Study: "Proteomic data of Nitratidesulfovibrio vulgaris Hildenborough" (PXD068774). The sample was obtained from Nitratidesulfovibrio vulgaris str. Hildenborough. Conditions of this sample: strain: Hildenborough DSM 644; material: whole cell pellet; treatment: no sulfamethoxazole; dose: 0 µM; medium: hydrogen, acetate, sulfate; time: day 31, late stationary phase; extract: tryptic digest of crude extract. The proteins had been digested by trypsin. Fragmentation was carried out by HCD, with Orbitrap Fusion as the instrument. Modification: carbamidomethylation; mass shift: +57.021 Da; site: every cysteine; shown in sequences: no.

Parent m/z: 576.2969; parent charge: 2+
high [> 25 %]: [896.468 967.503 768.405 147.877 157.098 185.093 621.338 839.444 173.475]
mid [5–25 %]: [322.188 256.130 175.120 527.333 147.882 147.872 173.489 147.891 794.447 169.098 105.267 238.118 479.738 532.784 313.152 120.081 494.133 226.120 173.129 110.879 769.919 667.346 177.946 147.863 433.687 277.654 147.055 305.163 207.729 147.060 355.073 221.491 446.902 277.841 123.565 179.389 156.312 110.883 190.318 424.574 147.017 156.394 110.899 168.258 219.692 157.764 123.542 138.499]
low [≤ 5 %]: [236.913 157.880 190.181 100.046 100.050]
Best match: SPAGAFGLEFR
Probability: 0.99
Elemental formula: C53H78N14O15; Monoisotopic mass: 1150.5771 Da; Intensity explained: 59%; Cleavages seen: 8 of 10; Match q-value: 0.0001; Protein match: histidine kinase (DVU_0482, Q72ET6); Location: 207-217; Precursor neutral mass: 1150.579 Da
Peaks accounted for: 120.081 F immonium | 157.098 a2 | 169.098 int(PA) | 175.120 y1 | 185.093 b2 | 226.120 int(PAG) | 238.118 b3-H2O | 256.130 b3 | 305.163 y2-NH3 | 313.152 b4 | 322.188 y2 | 532.784 y10^2 | 621.338 y5 | 768.405 y6 | 839.444 y7 | 896.468 y8 | 967.503 y9